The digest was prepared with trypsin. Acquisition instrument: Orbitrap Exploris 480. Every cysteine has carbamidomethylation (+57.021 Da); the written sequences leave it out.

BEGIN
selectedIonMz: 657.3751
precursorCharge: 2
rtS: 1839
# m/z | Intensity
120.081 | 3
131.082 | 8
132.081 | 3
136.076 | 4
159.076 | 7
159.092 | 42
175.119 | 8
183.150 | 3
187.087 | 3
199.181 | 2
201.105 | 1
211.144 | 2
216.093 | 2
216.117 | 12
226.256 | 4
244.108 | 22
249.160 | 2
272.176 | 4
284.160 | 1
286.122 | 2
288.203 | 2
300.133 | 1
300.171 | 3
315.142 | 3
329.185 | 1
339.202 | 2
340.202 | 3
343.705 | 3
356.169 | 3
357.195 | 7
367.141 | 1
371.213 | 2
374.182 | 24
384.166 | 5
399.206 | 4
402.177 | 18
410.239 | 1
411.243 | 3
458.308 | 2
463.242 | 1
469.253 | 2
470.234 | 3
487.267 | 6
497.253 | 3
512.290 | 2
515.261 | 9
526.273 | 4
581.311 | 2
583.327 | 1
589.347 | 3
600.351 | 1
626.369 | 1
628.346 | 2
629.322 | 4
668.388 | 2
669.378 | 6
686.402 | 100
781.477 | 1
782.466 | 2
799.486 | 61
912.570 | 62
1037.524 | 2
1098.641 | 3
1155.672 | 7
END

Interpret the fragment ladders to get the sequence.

Precursor m/z = 657.3751, charge = 2+, neutral mass = 1312.736 Da.

y fragments, read from the C-terminus, starting with one water and one proton (19.018):
y1 175.119: +156.101 = R
y2 288.203: +113.084 = L/I
y4 458.308: +170.105 = possibly A + V, or G + L/I
y5 589.347: +131.039 = M
y6 686.402: +97.055 = P
y7 799.486: +113.084 = L/I
y8 912.570: +113.084 = L/I
y9 1098.641: +186.071 = W
y10 1155.672: +57.031 = G
From the end of the y ladder to the whole peptide (MH+): 158.07 = possibly A + S, or G + T

Reading the b ions from the N-terminus, with a proton (1.007) as the start:
b2 159.076: +158.069 = possibly A + S, or G + T
b4 402.177: +243.101 = possibly D + Q, or E + N, or G + W
b5 515.261: +113.084 = L/I
b6 628.346: +113.085 = L/I

These singly charged ions give only part of the sequence: (158.069 Da)GWLLPM(170.105 Da)LR. Each L may be isoleucine.

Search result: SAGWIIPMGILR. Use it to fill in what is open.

Gap 158.069 -> SA (158.069)
Gap 170.105 -> GI (170.106)
Total: 1312.733 Da calculated, 1312.736 Da from the precursor.

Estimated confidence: very strong, 99%
Explained peaks:
a2	131.082
b2	159.076
Imm-W	159.092
y1	175.119
int IP-CO	183.150
int IP	211.144
int GW	244.108
int WI-CO	272.176
int PMG	286.122
y2	288.203
int WI	300.171
y6 2+	343.705
int GWI	357.195
a4	374.182
b4-H2O	384.166
int IPMG	399.206
b4	402.177
y4	458.308
a5	487.267
b5-H2O	497.253
int PMGIL	512.290
b5	515.261
y5	589.347
a6	600.351
b6	628.346
y6-NH3	669.378
y6	686.402
y7-NH3	782.466
y7	799.486
y8	912.570
y9	1098.641
y10	1155.672